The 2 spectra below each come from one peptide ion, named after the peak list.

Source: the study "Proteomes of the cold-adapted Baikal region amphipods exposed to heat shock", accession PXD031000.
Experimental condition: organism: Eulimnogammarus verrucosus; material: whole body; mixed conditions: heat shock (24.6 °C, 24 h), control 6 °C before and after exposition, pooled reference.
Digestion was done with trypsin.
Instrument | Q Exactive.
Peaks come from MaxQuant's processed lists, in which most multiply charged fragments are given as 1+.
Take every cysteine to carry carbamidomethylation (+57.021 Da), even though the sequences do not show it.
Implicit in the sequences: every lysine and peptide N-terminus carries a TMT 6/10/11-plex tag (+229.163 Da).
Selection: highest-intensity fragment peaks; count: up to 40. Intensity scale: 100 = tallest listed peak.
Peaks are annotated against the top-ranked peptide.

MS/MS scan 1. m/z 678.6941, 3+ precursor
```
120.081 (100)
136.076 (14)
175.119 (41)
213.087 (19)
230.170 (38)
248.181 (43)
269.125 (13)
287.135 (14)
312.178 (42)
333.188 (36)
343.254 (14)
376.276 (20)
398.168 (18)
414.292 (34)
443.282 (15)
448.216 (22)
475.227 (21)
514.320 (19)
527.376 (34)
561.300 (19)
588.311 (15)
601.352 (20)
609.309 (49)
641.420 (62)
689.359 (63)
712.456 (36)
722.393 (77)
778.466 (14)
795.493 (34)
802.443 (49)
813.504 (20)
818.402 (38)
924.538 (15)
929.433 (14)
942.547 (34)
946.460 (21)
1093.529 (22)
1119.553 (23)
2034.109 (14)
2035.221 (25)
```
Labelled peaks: 175.12 -> y1 | 475.23 -> y4 | 588.31 -> y5 | 689.36 -> y6 | 802.44 -> y7 | 609.31 -> b3 | 722.39 -> b4 | 1119.55 -> b8 | 287.14 -> y2-NH3 | 398.17 -> int. PDGQ | 136.08 -> imm(Y) | 230.17 -> intact tag
Putative IDs: {"SYELPDGQIITIGNER": "99%"}
Chemical formula: C86[13C]4H145N22[15N]O30
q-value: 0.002

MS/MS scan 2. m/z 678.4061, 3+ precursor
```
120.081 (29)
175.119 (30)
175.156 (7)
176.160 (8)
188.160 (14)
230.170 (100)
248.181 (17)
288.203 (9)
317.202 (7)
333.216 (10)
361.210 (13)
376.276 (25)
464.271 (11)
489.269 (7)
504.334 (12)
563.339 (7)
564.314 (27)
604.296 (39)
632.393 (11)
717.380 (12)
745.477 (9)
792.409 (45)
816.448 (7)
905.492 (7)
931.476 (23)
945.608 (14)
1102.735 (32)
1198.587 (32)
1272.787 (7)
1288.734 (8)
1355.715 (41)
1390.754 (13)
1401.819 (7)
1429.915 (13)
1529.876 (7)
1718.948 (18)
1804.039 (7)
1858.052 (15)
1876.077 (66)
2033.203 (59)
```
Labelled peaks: 376.28 -> y1 | 504.33 -> y2 | 632.39 -> y3 | 745.48 -> y4 | 1102.74 -> y5 | 1429.92 -> y8 | 361.21 -> b1 | 489.27 -> b2 | 604.30 -> b3 | 717.38 -> b4 | 816.45 -> b5 | 931.48 -> b6 | 1288.73 -> b7 | 1401.82 -> b8 | 1529.88 -> b9 | 333.22 -> a1 | 2033.20 -> parent | 230.17 -> intact tag
Putative IDs: {"MQDLVDKLQQK": "99%"}
Chemical formula: C81[13C]12H160N19[15N]3O25S
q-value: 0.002